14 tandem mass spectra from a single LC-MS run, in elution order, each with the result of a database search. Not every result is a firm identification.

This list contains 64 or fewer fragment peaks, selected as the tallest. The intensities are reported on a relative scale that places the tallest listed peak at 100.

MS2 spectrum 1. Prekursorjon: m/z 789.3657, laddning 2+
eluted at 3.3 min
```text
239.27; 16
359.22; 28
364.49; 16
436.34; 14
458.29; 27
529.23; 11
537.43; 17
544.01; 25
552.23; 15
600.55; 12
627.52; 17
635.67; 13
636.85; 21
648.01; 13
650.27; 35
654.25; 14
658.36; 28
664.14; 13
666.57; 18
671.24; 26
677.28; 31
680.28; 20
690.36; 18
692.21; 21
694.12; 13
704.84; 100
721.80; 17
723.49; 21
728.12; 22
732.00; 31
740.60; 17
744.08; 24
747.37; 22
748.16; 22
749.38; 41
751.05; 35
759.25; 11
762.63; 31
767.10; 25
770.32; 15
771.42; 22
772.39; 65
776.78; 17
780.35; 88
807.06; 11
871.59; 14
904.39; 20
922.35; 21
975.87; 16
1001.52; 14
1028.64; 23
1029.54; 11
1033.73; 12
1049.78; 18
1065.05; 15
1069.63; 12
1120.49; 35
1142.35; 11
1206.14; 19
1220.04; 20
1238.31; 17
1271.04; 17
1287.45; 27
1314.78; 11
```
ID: (tmt)-EVAENQQNQSSD (prob. 0.99)
Calculated monoisotopic mass: 1576.7168 Da | Cleavages seen: 6 of 11 | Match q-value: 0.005 | Order not fixed by the main ion series: N8-D12
Fragment ions: b1 359.22; b2 458.29; b3 529.23; b4 658.36; b5 772.39; p-H2O 2+ 780.35; b7 1028.64; b7 isotope 1029.54; y10 1120.49

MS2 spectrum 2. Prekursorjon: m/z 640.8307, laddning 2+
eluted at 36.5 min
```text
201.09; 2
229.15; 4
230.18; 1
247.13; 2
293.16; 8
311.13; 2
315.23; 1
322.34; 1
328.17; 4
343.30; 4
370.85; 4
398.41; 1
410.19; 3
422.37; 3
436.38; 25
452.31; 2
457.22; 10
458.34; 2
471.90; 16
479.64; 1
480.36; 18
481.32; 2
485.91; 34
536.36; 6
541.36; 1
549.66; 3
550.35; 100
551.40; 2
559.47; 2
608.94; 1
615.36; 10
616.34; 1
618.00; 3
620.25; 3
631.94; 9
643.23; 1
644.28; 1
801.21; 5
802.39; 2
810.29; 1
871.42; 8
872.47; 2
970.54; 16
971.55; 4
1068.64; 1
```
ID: (tmt)-LHYPMVEY (prob. 0.99)
Calculated monoisotopic mass: 1279.6474 Da | Cleavages seen: 6 of 7 | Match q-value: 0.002 | Order not fixed by the main ion series: Y3-P4
Fragment ions: y2-H2O 293.16; y2 311.13; a1 315.23; b1 343.30; b4 2+ 370.85; y3 410.19; b5 2+ 436.38; a2 452.31; b2 480.36; b2 isotope 481.32; b6 2+ 485.91; b7 2+ 550.35; a3 615.36; y5-H2O 620.25; p-H2O 2+ 631.94; y6 801.21; y6 isotope 802.39; b5 871.42; b5 isotope 872.47; b6 970.54; b6 isotope 971.55

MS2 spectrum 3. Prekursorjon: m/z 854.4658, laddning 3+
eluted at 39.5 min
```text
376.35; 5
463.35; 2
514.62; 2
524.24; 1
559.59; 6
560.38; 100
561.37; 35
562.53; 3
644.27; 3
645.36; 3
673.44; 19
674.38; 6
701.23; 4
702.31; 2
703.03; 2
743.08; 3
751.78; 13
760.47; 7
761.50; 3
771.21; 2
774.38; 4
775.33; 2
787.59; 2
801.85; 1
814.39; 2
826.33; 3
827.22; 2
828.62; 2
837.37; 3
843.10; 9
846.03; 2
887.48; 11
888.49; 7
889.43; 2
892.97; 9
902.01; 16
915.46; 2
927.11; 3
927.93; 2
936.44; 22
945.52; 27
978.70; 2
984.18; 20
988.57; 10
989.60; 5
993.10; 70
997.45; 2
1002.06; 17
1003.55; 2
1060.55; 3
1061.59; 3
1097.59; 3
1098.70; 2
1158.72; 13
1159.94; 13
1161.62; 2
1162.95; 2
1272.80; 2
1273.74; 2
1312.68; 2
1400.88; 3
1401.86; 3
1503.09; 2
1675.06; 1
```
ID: (tmt)-ATDGVTLTGINQTGDQSLPSK(tmt) (prob. 0.90)
Calculated monoisotopic mass: 2560.3750 Da | Cleavages seen: 14 of 20 | Order not fixed by the main ion series: A1-T6, G9-I10
Fragment ions: y1 376.35; y2 463.35; y3 560.38; y3 isotope 561.37; y4 673.44; y4 isotope 674.38; b13 2+ 751.78; y5 760.47; y5 isotope 761.50; b6 774.38; b6 isotope 775.33; y13 2+ 787.59; b15 2+ 837.37; b7 887.48; b8 988.57; b8 isotope 989.60; y7 1003.55; y8 1060.55; b10 1158.72; y9 1161.62; b11 1272.80; b11 isotope 1273.74; b12 1400.88; b12 isotope 1401.86

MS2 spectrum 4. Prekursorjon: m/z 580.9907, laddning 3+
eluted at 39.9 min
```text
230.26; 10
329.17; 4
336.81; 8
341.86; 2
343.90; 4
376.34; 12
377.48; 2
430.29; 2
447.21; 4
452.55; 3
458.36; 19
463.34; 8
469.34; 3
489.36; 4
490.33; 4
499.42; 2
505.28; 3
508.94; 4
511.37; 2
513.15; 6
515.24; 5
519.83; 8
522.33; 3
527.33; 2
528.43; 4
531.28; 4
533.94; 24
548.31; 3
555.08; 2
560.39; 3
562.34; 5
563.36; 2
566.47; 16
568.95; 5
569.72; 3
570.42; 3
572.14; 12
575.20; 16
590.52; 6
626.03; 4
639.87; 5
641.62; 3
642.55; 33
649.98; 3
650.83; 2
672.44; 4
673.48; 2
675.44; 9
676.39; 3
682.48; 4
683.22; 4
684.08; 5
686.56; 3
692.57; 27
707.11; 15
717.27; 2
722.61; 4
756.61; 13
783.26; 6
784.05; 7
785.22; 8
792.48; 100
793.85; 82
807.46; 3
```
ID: (tmt)-VEMQPTELVSK(tmt) with a sodium ion in place of a proton (+21.982 Da) (unlocalised) (prob. 0.90)
Fragment ions: b1 329.17; y1 376.34; y1 isotope 377.48; a2 430.29; b2 or b6 2+ 458.36; y2 463.34; b7 2+ 533.94; y3 562.34; y3 isotope 563.36; p-H2O 3+ 575.20; y9 2+ 642.55; y4 675.44; y4 isotope 676.39; y10 2+ 707.11

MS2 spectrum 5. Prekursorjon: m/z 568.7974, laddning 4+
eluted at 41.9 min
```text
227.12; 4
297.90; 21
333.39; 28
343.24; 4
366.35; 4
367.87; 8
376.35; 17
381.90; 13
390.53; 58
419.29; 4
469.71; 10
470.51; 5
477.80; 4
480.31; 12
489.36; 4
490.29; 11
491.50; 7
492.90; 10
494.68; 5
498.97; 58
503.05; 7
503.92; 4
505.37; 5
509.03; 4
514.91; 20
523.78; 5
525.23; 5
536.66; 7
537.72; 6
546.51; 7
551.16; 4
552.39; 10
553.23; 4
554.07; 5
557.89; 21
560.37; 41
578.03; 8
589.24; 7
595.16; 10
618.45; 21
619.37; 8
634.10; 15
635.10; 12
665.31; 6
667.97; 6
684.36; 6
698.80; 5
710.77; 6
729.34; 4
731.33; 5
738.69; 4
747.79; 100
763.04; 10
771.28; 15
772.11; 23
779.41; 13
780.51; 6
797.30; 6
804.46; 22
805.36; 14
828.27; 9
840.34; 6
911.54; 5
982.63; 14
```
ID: unidentified

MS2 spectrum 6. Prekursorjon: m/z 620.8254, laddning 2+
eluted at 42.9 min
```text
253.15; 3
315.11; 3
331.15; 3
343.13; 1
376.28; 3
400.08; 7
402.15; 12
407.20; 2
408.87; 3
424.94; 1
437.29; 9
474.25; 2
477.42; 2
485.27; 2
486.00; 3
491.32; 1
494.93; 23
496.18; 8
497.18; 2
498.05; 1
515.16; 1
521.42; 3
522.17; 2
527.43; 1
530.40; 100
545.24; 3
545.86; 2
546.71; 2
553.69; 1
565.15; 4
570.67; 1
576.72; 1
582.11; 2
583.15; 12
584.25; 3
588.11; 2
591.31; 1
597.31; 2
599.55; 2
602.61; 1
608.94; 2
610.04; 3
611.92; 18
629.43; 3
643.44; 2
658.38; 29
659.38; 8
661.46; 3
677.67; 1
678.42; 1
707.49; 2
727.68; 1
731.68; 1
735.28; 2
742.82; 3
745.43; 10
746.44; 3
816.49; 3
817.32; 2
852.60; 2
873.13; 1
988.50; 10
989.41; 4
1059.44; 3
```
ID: (tmt)-IMAISAGDAY (prob. 0.99)
Calculated monoisotopic mass: 1239.6372 Da | Cleavages seen: 6 of 9 | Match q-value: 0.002 | Order not fixed by the main ion series: I1-A3, G7-D8
Fragment ions: y2 253.15; y4-H2O 407.20; y5 496.18; y5 isotope 497.18; b3 545.24; y6-H2O 565.15; y6 583.15; y6 isotope 584.25; p-H2O 2+ 611.92; b4 658.38; b4 isotope 659.38; b5 745.43; b5 isotope 746.44; b6 816.49; b6 isotope 817.32; b8 988.50; b8 isotope 989.41; b9 1059.44

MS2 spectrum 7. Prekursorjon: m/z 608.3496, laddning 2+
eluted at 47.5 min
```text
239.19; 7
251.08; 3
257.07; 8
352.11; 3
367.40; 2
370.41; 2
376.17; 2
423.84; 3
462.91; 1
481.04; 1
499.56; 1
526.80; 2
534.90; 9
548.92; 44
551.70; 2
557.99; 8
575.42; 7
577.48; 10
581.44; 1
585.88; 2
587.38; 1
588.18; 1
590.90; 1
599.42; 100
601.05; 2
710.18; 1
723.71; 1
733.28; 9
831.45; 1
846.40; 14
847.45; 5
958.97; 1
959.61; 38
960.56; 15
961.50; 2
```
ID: (tmt)-EGGFLLLHT (prob. 0.95)
Calculated monoisotopic mass: 1214.6862 Da | Cleavages seen: 4 of 8 | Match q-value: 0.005 | Order not fixed by the main ion series: E1-L5
Fragment ions: y2-H2O 239.19; y2 257.07; y3-H2O 352.11; b8 2+ 548.92; p-H2O 2+ 599.42; b5 733.28; b6 846.40; b6 isotope 847.45; b7 959.61; b7 isotope 960.56

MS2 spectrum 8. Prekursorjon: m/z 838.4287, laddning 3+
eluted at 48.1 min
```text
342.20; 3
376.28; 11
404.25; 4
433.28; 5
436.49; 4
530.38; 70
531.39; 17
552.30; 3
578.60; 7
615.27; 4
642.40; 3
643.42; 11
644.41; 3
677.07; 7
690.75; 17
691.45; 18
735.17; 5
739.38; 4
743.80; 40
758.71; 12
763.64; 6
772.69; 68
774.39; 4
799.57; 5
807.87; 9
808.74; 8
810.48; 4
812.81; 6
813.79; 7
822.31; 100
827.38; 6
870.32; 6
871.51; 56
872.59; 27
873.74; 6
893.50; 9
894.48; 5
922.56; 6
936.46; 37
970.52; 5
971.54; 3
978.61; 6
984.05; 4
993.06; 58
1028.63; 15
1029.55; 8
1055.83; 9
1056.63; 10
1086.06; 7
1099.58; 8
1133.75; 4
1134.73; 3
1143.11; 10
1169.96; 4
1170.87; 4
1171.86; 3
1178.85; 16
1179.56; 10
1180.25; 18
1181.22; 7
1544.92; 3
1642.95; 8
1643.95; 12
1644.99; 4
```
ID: (tmt)-SSPLGQNDNSEYVPMLPGK(tmt) + a sodium ion in place of a proton (+21.982 Da) (site open) (prob. 0.90)
Fragment ions: y1 376.28; b2 404.25; y2 433.28; y6 2+ 436.49; y3 530.38; y3 isotope 531.39; b10 2+ 615.27; y4 643.42; y4 isotope 644.41; b11 2+ 690.75; y11 2+ 743.80; b12 2+ 772.69; y5 774.39; b6 799.57; b13 2+ 822.31; b14 2+ 870.32; y6 871.51; y6 isotope 872.59; y7 970.52; y7 isotope 971.54; b8 1028.63; b8 isotope 1029.55; y17 2+ 1055.83; y8 1133.75; b13 1642.95

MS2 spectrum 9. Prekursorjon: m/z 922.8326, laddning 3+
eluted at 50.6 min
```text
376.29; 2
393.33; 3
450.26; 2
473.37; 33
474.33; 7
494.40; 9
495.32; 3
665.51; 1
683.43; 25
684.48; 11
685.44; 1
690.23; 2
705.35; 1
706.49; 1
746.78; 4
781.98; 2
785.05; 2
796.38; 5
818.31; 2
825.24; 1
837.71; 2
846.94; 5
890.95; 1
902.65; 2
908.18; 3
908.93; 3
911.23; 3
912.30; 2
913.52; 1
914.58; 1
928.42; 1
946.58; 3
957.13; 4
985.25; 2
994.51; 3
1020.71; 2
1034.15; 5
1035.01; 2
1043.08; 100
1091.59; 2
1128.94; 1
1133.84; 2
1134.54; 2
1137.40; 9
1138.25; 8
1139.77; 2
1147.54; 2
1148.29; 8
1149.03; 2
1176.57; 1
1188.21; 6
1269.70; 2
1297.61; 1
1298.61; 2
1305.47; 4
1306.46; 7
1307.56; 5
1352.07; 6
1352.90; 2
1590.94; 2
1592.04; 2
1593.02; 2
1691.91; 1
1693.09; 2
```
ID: unidentified

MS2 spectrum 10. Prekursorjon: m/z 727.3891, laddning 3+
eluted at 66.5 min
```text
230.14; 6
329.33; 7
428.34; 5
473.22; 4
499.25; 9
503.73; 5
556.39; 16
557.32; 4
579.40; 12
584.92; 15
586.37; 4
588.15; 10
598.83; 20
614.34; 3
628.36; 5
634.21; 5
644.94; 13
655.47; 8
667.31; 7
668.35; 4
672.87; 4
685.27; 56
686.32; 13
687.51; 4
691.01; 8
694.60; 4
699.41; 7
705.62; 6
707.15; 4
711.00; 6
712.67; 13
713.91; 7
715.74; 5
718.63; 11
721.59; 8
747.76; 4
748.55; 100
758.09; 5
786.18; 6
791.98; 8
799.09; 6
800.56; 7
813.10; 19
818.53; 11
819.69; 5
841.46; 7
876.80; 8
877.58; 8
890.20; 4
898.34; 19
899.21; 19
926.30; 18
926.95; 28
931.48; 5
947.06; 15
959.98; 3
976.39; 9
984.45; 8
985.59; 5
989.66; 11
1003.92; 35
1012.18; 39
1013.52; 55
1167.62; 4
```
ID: (tmt)-VVAVGYINEAIDEGNPLR + a sodium ion in place of a proton (+21.982 Da) (site open) (prob. 0.90)
Fragment ions: b1 329.33; b2 428.34; y4 or b3 499.25; y5 556.39; y5 isotope 557.32; b9 2+ 598.83; b5 655.47; y6-H2O 667.31; y6 685.27; y6 isotope 686.32; b11 2+ 691.01; b12 2+ 748.55; y14 2+ 791.98; b13 2+ 813.10; b6 818.53; b6 isotope 819.69; y16 2+ 876.80; b15 2+ 898.34; y17 2+ 926.95; b7 931.48; b16 2+ 947.06; y9 984.45; y9 isotope 985.59; b17 2+ 1003.92

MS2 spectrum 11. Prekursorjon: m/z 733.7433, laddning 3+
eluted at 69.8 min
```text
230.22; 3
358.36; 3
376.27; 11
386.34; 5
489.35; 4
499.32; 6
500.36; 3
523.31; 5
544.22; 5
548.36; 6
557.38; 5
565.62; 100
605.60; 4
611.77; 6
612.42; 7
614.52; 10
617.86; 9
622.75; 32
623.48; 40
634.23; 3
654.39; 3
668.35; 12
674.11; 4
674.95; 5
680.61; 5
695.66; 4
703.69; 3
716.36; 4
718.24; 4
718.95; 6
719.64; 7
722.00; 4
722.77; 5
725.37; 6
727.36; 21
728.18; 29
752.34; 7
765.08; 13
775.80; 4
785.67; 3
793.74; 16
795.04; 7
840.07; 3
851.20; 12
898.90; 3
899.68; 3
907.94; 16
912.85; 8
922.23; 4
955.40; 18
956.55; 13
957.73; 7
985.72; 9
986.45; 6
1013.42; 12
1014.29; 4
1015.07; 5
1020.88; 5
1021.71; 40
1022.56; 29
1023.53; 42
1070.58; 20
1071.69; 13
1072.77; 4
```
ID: unidentified

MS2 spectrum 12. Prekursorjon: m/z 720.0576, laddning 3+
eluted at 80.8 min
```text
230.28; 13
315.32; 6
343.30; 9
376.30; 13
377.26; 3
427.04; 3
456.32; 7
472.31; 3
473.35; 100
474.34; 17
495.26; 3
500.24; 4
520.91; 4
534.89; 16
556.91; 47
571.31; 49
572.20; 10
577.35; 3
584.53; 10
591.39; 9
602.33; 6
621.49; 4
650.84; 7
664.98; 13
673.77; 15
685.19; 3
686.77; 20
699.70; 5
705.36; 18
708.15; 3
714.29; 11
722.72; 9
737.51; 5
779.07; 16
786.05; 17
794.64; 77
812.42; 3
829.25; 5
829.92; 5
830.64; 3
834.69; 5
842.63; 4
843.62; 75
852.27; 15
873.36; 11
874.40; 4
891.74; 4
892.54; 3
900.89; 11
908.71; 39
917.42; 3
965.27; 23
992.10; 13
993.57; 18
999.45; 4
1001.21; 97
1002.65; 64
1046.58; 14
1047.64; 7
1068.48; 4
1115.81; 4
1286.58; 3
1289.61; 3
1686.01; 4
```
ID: unidentified

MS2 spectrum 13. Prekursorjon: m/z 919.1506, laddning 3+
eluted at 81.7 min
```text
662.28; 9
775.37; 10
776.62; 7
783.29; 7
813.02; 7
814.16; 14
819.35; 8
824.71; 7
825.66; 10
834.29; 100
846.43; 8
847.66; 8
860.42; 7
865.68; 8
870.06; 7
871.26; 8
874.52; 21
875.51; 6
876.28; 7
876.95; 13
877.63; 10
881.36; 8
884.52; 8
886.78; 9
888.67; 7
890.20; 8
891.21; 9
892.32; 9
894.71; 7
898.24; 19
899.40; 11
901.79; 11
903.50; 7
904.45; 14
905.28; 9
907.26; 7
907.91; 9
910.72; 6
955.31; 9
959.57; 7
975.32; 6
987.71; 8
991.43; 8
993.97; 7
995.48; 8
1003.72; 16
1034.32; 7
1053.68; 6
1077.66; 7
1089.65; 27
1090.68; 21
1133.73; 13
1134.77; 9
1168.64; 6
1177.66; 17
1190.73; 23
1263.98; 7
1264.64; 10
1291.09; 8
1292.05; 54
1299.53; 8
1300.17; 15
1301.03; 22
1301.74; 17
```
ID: (tmt)-FLTALAQDGVINEEALSVTELDR with a sodium ion in place of a proton (+21.982 Da) (unlocalised) (prob. 0.40)
Fragment ions: b4 662.28; b5 775.37; y7 819.35; y15 2+ 834.29; b6 846.43; b14 2+ 876.95; y18 2+ 991.43; y9 or b17-H2O 2+ 1003.72; b8 1089.65; b8 isotope 1090.68; y21 2+ 1133.73; b22 2+ 1291.09

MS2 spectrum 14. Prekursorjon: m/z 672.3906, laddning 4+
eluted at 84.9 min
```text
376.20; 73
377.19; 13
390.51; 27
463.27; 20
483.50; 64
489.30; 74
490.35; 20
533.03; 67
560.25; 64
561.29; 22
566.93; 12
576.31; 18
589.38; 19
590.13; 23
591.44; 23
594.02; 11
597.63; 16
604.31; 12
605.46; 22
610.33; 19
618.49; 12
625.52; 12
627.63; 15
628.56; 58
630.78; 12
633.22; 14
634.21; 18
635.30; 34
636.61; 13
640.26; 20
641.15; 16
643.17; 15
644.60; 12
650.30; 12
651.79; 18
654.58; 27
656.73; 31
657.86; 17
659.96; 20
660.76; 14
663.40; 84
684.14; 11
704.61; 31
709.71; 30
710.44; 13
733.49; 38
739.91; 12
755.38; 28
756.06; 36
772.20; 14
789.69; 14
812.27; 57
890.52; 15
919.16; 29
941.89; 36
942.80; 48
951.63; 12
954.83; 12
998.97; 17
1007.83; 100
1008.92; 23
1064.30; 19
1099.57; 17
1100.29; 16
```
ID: (tmt)-VHAELADVLTEAVVDSILAIK(tmt) with a sodium ion in place of a proton (+21.982 Da); the site is not settled (prob. 0.90)
Fragment ions: y1 376.20; y1 isotope 377.19; b7 2+ 483.50; y2 489.30; y2 isotope 490.35; b8 2+ 533.03; y3 560.25; y3 isotope 561.29; b9 2+ 589.38; y10 2+ or b10 2+ 640.26; b11 2+ 704.61; b12 2+ 739.91; y12 2+ 755.38; b13 2+ 789.69; y13 2+ 812.27; y15 2+ 919.16; y16 2+ 954.83; b17 2+ 1007.83; b18 2+ or b8 1064.30; b19 2+ 1099.57

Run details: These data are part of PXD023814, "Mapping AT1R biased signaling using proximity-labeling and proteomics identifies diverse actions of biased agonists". Sample: Homo sapiens. Sample details: material: cells (streptavidin-enriched proximity-labeled proteins); genotype: doxycycline-inducible AT1R-APEX overexpression; extract: biotin-streptavidin enrichment; method: TMT multiplexed labeling, Orbitrap. Peptides were produced with trypsin as the protease. MS/MS fragmentation: CID. Expect fragment mass errors of up to 0.5 m/z.